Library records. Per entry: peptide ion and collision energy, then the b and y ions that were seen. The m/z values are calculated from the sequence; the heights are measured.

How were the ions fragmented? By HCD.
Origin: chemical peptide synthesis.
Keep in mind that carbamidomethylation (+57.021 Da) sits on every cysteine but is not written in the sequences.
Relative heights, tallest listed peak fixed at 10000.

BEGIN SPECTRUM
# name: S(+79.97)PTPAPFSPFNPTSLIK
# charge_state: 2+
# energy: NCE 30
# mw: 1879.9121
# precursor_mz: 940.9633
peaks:
1. 147.113 Th / 1100 <y1>
2. 260.197 Th / 1400 <y2>
3. 265.058 Th / 4600 <b2>
4. 366.106 Th / 3799 <b3>
5. 373.281 Th / 600 <y3>
6. 460.313 Th / 800 <y4>
7. 463.159 Th / 300 <b4>
8. 508.792 Th / 200 <y9++>
9. 534.196 Th / 3899 <b5>
10. 552.308 Th / 600 <y10++>
11. 561.361 Th / 200 <y5>
12. 658.413 Th / 3899 <y6>
13. 674.369 Th / 9800 <y12++>
14. 709.888 Th / 1200 <y13++>
15. 758.414 Th / 8999 <y14++>
16. 772.456 Th / 1000 <y7>
17. 778.317 Th / 300 <b7>
18. 808.938 Th / 1899 <y15++>
19. 857.464 Th / 200 <y16++>
20. 865.349 Th / 200 <b8>
21. 919.525 Th / 300 <y8>
22. 1016.578 Th / 5801 <y9>
23. 1103.609 Th / 3799 <y10>
24. 1109.470 Th / 200 <b10>
25. 1223.513 Th / 500 <b11>
26. 1250.678 Th / 800 <y11>
27. 1347.731 Th / 10000 <y12>
28. 1418.768 Th / 900 <y13>
29. 1515.821 Th / 3301 <y14>
30. 1616.868 Th / 200 <y15>
END SPECTRUM

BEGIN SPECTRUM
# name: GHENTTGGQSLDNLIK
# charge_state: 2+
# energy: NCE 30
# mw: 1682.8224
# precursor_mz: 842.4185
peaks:
1. 147.113 Th / 3333 <y1>
2. 195.088 Th / 10000 <b2>
3. 260.197 Th / 2222 <y2>
4. 324.130 Th / 6665 <b3>
5. 438.173 Th / 2222 <b4>
6. 487.324 Th / 2222 <y4>
7. 539.221 Th / 1111 <b5>
8. 640.269 Th / 1111 <b6>
9. 697.290 Th / 1111 <b7>
10. 712.824 Th / 2222 <b14++>
11. 715.435 Th / 555 <y6>
12. 802.467 Th / 1111 <y7>
13. 813.908 Th / 2222 <y15++>
14. 882.370 Th / 1111 <b9>
15. 987.547 Th / 2222 <y9>
16. 1044.568 Th / 6113 <y10>
17. 1145.616 Th / 3889 <y11>
18. 1197.513 Th / 1111 <b12>
19. 1246.664 Th / 2222 <y12>
20. 1360.707 Th / 3889 <y13>
21. 1424.640 Th / 2778 <b14>
22. 1489.749 Th / 3333 <y14>
END SPECTRUM

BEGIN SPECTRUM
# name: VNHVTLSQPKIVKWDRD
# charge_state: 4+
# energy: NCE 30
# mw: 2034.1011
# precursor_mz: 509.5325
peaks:
1. 134.045 Th / 1609 <y1>
2. 214.119 Th / 804 <b2>
3. 276.150 Th / 345 <b5++>
4. 290.146 Th / 1149 <y2>
5. 296.130 Th / 690 <y4++>
6. 332.692 Th / 115 <b6++>
7. 351.178 Th / 2874 <b3>
8. 360.177 Th / 575 <y5++>
9. 376.208 Th / 460 <b7++>
10. 386.221 Th / 1954 <y9+++>
11. 405.173 Th / 2069 <y3>
12. 440.238 Th / 460 <b8++>
13. 450.246 Th / 1494 <b4>
14. 457.917 Th / 575 <y11+++>
15. 466.253 Th / 690 <y7++>
16. 495.612 Th / 575 <y12+++>
17. 529.295 Th / 1379 <y13+++>
18. 530.301 Th / 1149 <y8++>
19. 551.294 Th / 1724 <b5>
20. 552.812 Th / 345 <b10++>
21. 562.318 Th / 804 <y14+++>
22. 578.827 Th / 10000 <y9++>
23. 591.252 Th / 5288 <y4>
24. 608.004 Th / 4023 <y15+++>
25. 609.354 Th / 804 <b11++>
26. 642.857 Th / 460 <y10++>
27. 646.018 Th / 1035 <y16+++>
28. 658.888 Th / 575 <b12++>
29. 664.378 Th / 690 <b6>
30. 686.373 Th / 3333 <y11++>
31. 719.347 Th / 1379 <y5>
32. 742.915 Th / 1149 <y12++>
33. 751.410 Th / 575 <b7>
34. 793.438 Th / 1494 <y13++>
35. 818.416 Th / 1149 <y6>
36. 842.973 Th / 690 <y14++>
37. 879.468 Th / 345 <b8>
38. 931.500 Th / 804 <y7>
39. 1059.595 Th / 115 <y8>
END SPECTRUM

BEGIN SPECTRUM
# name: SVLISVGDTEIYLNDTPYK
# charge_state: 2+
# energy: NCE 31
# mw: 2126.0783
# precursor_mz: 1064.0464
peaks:
1. 147.113 Th / 400 <y1>
2. 187.108 Th / 6802 <b2>
3. 300.192 Th / 10000 <b3>
4. 310.176 Th / 400 <y2>
5. 407.229 Th / 3999 <y3>
6. 413.276 Th / 1400 <b4>
7. 500.308 Th / 900 <b5>
8. 508.277 Th / 2700 <y4>
9. 623.304 Th / 1100 <y5>
10. 737.346 Th / 2700 <y6>
11. 850.430 Th / 2800 <y7>
12. 1013.494 Th / 4099 <y8>
13. 1126.578 Th / 2200 <y9>
14. 1255.620 Th / 1500 <y10>
15. 1356.668 Th / 1300 <y11>
16. 1471.695 Th / 1100 <y12>
17. 1528.717 Th / 6299 <y13>
18. 1627.785 Th / 1300 <y14>
19. 1714.817 Th / 2700 <y15>
END SPECTRUM

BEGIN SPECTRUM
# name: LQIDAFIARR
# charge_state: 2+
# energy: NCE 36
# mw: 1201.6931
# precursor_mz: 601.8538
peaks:
1. 175.119 Th / 4399 <y1>
2. 242.150 Th / 6699 <b2>
3. 331.708 Th / 400 <y5++>
4. 367.227 Th / 10000 <y6++>
5. 402.257 Th / 500 <y3>
6. 424.741 Th / 500 <y7++>
7. 470.261 Th / 400 <b4>
8. 481.283 Th / 1400 <y8++>
9. 515.341 Th / 700 <y4>
10. 541.298 Th / 200 <b5>
11. 545.312 Th / 2000 <y9++>
12. 662.410 Th / 700 <y5>
13. 733.447 Th / 1700 <y6>
14. 848.474 Th / 1400 <y7>
15. 961.558 Th / 1600 <y8>
16. 1028.589 Th / 800 <b9>
END SPECTRUM

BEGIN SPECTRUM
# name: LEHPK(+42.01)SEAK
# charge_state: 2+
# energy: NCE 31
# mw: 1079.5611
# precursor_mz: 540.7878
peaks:
1. 147.113 Th / 2000 <y1>
2. 218.150 Th / 2800 <y2>
3. 243.134 Th / 700 <b2>
4. 380.193 Th / 4600 <b3>
5. 419.725 Th / 10000 <y7++>
6. 484.246 Th / 1899 <y8++>
7. 701.383 Th / 9600 <y6>
8. 838.442 Th / 1700 <y7>
9. 863.426 Th / 1700 <b7>
10. 934.463 Th / 700 <b8>
END SPECTRUM

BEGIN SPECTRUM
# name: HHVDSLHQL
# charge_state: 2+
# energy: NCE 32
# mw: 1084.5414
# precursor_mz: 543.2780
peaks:
1. 260.160 Th / 2500 <y2>
2. 275.125 Th / 10000 <b2>
3. 374.194 Th / 2100 <b3>
4. 397.219 Th / 2600 <y3>
5. 413.701 Th / 6099 <b7++>
6. 474.749 Th / 6499 <y8++>
7. 477.731 Th / 7500 <b8++>
8. 489.220 Th / 2300 <b4>
9. 689.337 Th / 8301 <b6>
10. 712.362 Th / 2200 <y6>
11. 811.431 Th / 6499 <y7>
12. 826.395 Th / 3999 <b7>
13. 948.490 Th / 2600 <y8>
END SPECTRUM

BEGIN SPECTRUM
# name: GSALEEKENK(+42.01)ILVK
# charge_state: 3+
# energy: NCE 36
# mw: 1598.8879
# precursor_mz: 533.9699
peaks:
1. 145.061 Th / 3799 <b2>
2. 147.113 Th / 10000 <y1>
3. 216.098 Th / 2500 <b3>
4. 246.181 Th / 8398 <y2>
5. 359.265 Th / 5698 <y3>
6. 472.349 Th / 2400 <y4>
7. 507.321 Th / 3799 <y8++>
8. 571.843 Th / 2500 <y9++>
9. 636.364 Th / 5200 <y10++>
10. 642.455 Th / 1600 <y5>
11. 692.906 Th / 3899 <y11++>
12. 728.424 Th / 2600 <y12++>
13. 756.498 Th / 3201 <y6>
14. 885.540 Th / 5200 <y7>
15. 1013.635 Th / 2000 <y8>
16. 1142.678 Th / 1100 <y9>
17. 1271.721 Th / 500 <y10>
END SPECTRUM

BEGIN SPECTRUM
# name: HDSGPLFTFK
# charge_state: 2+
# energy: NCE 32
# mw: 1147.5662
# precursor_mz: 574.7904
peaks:
1. 147.113 Th / 4600 <y1>
2. 247.603 Th / 500 <b5++>
3. 253.093 Th / 10000 <b2>
4. 294.181 Th / 4800 <y2>
5. 340.125 Th / 1100 <b3>
6. 377.680 Th / 600 <b7++>
7. 395.229 Th / 3501 <y3>
8. 397.147 Th / 1200 <b4>
9. 428.203 Th / 700 <b8++>
10. 542.297 Th / 2000 <y4>
11. 607.283 Th / 4500 <b6>
12. 752.434 Th / 1200 <y6>
13. 754.352 Th / 3301 <b7>
14. 809.456 Th / 1600 <y7>
15. 855.400 Th / 2700 <b8>
16. 896.488 Th / 6499 <y8>
17. 1002.468 Th / 1000 <b9>
18. 1011.515 Th / 7300 <y9>
END SPECTRUM

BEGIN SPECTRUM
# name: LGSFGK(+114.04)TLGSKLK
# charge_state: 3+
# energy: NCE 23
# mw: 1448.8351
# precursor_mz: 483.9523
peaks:
1. 147.113 Th / 100 <y1>
2. 171.113 Th / 1200 <b2>
3. 258.145 Th / 300 <b3>
4. 260.197 Th / 100 <y2>
5. 266.676 Th / 100 <y5++>
6. 323.218 Th / 300 <y6++>
7. 373.742 Th / 300 <y7++>
8. 403.214 Th / 100 <b7++>
9. 459.756 Th / 200 <b8++>
10. 475.324 Th / 200 <y4>
11. 494.811 Th / 200 <y8++>
12. 523.322 Th / 1200 <y9++>
13. 532.345 Th / 2100 <y5>
14. 596.856 Th / 1100 <y10++>
15. 640.372 Th / 4900 <y11++>
16. 645.429 Th / 600 <y6>
17. 652.372 Th / 100 <b12++>
18. 668.883 Th / 10000 <y12++>
19. 704.373 Th / 200 <b6>
20. 746.477 Th / 400 <y7>
21. 805.420 Th / 400 <b7>
END SPECTRUM

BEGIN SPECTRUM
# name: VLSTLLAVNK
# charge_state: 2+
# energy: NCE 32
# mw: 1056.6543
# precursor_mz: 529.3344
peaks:
1. 147.113 Th / 500 <y1>
2. 213.160 Th / 4600 <b2>
3. 261.156 Th / 2100 <y2>
4. 300.192 Th / 500 <b3>
5. 360.224 Th / 1700 <y3>
6. 401.239 Th / 200 <b4>
7. 431.261 Th / 2400 <y4>
8. 479.800 Th / 200 <y9++>
9. 514.324 Th / 200 <b5>
10. 544.345 Th / 2500 <y5>
11. 657.429 Th / 1600 <y6>
12. 758.477 Th / 1600 <y7>
13. 845.509 Th / 10000 <y8>
14. 958.593 Th / 1200 <y9>
END SPECTRUM

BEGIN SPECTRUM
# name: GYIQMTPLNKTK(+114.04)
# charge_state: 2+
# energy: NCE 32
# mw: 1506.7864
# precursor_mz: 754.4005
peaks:
1. 221.092 Th / 2400 <b2>
2. 261.156 Th / 1100 <y1>
3. 334.176 Th / 1801 <b3>
4. 362.203 Th / 1300 <y2>
5. 407.743 Th / 700 <y6++>
6. 462.235 Th / 800 <b4>
7. 490.298 Th / 1600 <y3>
8. 604.341 Th / 1801 <y4>
9. 694.323 Th / 400 <b6>
10. 717.425 Th / 600 <y5>
11. 814.478 Th / 10000 <y6>
12. 915.526 Th / 4800 <y7>
13. 1046.566 Th / 3201 <y8>
14. 1174.625 Th / 900 <y9>
15. 1247.645 Th / 400 <b11>
16. 1287.709 Th / 400 <y10>
END SPECTRUM